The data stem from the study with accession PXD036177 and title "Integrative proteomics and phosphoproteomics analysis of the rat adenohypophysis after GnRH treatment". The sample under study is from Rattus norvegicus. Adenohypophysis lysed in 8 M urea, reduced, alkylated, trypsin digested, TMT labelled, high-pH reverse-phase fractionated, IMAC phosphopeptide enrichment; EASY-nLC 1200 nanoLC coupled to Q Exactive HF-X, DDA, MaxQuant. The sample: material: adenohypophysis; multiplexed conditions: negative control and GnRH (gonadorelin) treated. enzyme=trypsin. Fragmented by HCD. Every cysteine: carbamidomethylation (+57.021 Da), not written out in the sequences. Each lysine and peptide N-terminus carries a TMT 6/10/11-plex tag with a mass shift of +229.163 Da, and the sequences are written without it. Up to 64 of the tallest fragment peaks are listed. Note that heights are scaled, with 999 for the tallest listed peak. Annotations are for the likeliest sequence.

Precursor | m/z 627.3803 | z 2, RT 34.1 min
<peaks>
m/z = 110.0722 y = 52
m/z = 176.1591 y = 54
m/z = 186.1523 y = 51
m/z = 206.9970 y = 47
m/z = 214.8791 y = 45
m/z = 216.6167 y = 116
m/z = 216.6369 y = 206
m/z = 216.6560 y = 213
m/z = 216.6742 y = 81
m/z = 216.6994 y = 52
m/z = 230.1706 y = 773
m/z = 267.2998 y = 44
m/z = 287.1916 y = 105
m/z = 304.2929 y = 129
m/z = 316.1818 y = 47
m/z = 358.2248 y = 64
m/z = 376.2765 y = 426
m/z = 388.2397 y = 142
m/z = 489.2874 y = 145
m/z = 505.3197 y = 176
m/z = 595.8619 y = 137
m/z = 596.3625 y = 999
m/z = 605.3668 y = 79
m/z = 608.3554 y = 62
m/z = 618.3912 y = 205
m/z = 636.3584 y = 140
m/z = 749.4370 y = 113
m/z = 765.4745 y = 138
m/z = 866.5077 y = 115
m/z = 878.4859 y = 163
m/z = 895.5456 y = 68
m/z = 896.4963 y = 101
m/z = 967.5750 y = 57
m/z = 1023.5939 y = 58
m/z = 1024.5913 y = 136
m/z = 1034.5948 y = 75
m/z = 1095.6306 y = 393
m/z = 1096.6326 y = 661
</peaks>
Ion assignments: y1 +K at 376.2765, y2 +E at 505.3197, y3 +L at 618.3912, y4 +F at 765.4745, y5 +T at 866.5077, y6 +T at 967.5750, b1 +G at 287.1916, b2 +T at 388.2397, b3 +T at 489.2874, b4 +F at 636.3584, b5 +L at 749.4370, b6 +E at 878.4859, intact tag at 230.1706
Call: GTTFLEK
Confidence: high
Modified residues: only the fixed ones
Error: +2.2 ppm
Matched intensity: 40%
Cleavages seen: 6 of 6
Protein match: Torsin-1A-interacting protein 1 (Tor1aip1, Q5PQX1)
Location: 390-396
Measured neutral mass: 1252.746 Da
Order taken from the database: none